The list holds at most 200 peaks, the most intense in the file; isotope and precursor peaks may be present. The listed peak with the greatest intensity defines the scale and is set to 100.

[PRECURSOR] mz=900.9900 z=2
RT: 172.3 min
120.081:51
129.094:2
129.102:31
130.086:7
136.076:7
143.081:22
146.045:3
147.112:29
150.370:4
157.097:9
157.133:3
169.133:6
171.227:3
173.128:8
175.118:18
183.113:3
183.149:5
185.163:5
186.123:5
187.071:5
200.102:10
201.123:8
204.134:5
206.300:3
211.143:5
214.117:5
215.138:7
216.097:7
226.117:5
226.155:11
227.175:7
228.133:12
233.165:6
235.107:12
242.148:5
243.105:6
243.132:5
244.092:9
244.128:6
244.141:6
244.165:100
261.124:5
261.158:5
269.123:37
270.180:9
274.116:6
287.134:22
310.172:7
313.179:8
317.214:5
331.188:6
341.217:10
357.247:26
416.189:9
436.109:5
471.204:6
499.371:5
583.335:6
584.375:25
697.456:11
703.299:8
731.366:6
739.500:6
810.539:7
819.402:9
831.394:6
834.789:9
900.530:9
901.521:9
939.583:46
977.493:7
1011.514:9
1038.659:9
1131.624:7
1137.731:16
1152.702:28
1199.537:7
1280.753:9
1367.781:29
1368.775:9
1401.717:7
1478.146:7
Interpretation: [Carbamyl]-VGSFSQNVELLNLLPK 99%
PTMs: carbamylation on the N-terminus
Elemental formula: C81H133N21O25
Calculated monoisotopic mass: 1799.9781 Da
Explained intensity: 65%
Source protein: Caspase-2 (CASP2, P42575)
Position in protein: 78-93
Taxon: Homo sapiens
Precursor neutral mass: 1799.965 Da
Stretches of unproven order: N12-L13
Peaks accounted for: 120.081 immonium F, 129.102 y1-H2O, 130.086 y1-NH3, 143.081 b1, 147.112 y1, 183.149 internal LP-CO, 186.123 internal NV-CO, 200.102 b2, 211.143 internal LP, 214.117 internal NV, 215.138 internal EL-CO, 216.097 internal SQ, 226.155 y2-H2O, 227.175 internal LL, 228.133 internal LN, 235.107 internal SF, 243.105 internal QN, 243.132 internal EL, 244.165 y2, 269.123 b3-H2O, 287.134 b3, 341.217 internal LLN, 357.247 y3, 416.189 b4-H2O, 584.375 y5, 697.456 y6, 810.539 y7, 939.583 y8, 1038.659 y9, 1152.702 y10, 1280.753 y11, 1367.781 y12, 1368.775 y12 iso1

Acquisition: Species of origin: Homo sapiens. Digested with trypsin. Fragmentation | HCD.